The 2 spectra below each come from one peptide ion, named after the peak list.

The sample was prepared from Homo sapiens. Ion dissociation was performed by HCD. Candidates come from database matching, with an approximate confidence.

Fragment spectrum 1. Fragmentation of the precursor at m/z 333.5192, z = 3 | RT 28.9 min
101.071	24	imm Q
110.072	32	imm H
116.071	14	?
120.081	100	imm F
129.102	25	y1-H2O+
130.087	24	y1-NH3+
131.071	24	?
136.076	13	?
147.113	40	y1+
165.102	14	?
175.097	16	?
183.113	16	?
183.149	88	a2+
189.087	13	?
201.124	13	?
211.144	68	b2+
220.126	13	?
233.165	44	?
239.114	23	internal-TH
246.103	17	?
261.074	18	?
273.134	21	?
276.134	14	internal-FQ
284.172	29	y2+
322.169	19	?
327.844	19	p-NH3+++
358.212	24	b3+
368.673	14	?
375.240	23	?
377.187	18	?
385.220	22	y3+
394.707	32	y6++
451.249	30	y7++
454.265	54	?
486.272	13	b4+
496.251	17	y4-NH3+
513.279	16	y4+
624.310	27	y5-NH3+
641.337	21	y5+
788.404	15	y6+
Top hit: PLFQQTHK
Certainty: very high

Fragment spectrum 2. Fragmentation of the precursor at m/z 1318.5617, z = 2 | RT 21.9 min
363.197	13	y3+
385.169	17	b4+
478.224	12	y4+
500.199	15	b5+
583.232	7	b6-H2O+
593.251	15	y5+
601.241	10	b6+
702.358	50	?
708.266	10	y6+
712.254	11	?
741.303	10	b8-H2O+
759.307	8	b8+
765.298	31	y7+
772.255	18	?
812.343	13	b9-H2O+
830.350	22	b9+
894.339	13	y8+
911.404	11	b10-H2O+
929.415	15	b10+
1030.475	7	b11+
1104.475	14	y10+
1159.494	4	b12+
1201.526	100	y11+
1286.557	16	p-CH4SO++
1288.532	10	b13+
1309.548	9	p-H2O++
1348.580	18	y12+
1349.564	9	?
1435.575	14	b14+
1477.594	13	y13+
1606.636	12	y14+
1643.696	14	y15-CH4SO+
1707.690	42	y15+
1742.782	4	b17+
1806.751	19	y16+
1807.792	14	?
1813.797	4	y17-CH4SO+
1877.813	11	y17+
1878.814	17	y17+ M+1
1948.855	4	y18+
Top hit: PTADDTSAAVTEEM[+15.9949]PPLEGDDDTSR
Certainty: very high